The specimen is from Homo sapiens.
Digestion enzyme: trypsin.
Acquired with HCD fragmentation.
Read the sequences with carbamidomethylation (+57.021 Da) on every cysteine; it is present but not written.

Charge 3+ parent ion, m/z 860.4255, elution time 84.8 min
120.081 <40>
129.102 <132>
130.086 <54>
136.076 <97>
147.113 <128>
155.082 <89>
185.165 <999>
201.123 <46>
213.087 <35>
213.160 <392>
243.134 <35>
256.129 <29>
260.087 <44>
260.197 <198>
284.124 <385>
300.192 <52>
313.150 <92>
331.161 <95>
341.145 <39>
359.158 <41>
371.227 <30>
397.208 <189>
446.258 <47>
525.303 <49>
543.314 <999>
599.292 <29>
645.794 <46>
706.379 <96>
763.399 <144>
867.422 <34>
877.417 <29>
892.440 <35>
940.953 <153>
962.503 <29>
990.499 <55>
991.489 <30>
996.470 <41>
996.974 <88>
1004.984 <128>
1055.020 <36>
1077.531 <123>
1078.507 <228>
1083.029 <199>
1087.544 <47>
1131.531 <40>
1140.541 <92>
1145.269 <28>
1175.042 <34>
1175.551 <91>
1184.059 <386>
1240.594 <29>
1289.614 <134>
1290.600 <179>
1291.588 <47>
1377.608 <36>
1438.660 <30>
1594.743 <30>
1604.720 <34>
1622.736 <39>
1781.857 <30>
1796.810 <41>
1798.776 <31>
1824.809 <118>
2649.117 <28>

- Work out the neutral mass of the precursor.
  The neutral mass is 2578.255 Da, from (m/z − 1.00728) × 3.

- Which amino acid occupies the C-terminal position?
  Lysine, symbol K.

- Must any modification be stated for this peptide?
  Yes, report deamidation on N4.

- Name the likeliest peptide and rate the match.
  1. VLSN(deam)GVQFSRISPDGEEGYPGELK, probability 99%

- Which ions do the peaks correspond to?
    120.081 imm(F)
  129.102 y_1-H2O
  130.086 y_1-NH3
  136.076 imm(Y)
  147.113 y_1
  155.082 internal PG
  185.165 a_2
  201.123 internal LS
  213.087 internal PD
  213.160 b_2
  243.134 internal EL
  260.087 internal SN(deam)G
  260.197 y_2
  284.124 internal PGE
  300.192 b_3
  359.158 internal SN(deam)GV
  371.227 y_3-H2O
  397.208 b_4-H2O
  446.258 y_4
  525.303 y_5-H2O
  543.314 y_5
  645.794 y_12²⁺
  706.379 y_6
  763.399 y_7
  867.422 y_16²⁺
  892.440 y_8
  940.953 y_17²⁺
  996.470 y_18-NH3²⁺
  996.974 y_18-NH3²⁺ 13C
  1004.984 y_18²⁺
  1078.507 y_10
  1083.029 y_20²⁺
  1131.531 y_21-H2O²⁺
  1140.541 y_21²⁺
  1175.551 y_22-NH3²⁺
  1184.059 y_22²⁺
  1240.594 y_23²⁺
  1377.608 y_13

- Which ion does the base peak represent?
  The annotation at m/z 185.165 is a_2, which stands for the first 2 residues (VL), charge 1+, minus CO.

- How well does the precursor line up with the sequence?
  Taking 860.4256 as the calculated m/z, the error equals -0.2 ppm.

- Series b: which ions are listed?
  b2 and b3.